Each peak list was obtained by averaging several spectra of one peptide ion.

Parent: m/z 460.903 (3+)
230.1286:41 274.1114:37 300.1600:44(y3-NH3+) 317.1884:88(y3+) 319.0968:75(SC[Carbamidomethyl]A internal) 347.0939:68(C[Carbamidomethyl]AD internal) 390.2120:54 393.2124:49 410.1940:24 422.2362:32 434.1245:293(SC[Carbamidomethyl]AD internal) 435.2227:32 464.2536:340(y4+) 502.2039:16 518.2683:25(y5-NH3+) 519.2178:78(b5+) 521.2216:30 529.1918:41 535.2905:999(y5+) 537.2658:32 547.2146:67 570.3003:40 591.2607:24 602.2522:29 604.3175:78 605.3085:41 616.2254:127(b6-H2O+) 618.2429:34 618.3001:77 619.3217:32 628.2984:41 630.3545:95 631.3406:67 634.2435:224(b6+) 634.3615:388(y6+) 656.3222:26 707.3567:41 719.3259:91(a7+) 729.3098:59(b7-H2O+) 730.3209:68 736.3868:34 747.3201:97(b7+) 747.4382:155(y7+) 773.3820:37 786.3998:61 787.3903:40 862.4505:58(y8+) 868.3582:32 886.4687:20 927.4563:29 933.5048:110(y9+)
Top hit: TVSC[Carbamidomethyl]ADIVAFAAR [99%]
Mods: carbamidomethylation on C4 | Calculated mass: 1379.6867 Da | Bond coverage: 7 of 12 | From protein: Peroxidase 1 (PER1, A5H8G4) | Protein positions: 128-140 | Protein's organism: Zea mays

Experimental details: The origin of the sample is Zea mays. Fragmentation method: CID.